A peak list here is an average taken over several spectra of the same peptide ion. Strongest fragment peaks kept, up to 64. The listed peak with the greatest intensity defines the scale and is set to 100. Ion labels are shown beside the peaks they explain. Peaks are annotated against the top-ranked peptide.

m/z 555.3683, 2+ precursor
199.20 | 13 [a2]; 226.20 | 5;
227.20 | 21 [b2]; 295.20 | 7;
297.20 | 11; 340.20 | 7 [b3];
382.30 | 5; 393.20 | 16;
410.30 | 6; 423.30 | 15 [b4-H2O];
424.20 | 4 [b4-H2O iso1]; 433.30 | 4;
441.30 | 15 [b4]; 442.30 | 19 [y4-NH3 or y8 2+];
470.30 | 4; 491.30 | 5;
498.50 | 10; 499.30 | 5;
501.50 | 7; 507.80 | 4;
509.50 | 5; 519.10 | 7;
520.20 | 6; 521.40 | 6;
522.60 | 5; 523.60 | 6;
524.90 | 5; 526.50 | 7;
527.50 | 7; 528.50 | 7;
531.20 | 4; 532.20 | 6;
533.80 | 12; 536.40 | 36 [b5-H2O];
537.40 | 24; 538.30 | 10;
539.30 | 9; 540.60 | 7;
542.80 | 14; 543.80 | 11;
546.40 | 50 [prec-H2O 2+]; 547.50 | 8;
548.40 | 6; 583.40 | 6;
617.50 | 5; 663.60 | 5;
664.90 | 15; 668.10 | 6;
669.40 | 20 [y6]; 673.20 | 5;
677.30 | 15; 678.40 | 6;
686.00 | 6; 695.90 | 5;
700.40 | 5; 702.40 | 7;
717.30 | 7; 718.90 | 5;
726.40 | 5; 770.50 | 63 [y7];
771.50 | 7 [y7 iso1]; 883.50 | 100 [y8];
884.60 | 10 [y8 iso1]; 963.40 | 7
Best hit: ILITIPQALK, 0.99
Chemical formula: C53H96N12O13
Share of listed intensity explained: 51%
Backbone bonds with an ion: 3 of 9
Source protein: AP-3 complex subunit mu (apm3, O94669)
Protein positions: 303-312
Residues the ladder does not order: I5-K10

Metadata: The sample was prepared from Schizosaccharomyces pombe. Fragmentation used: CID. The fragment scans are low resolution (about ±0.5 m/z).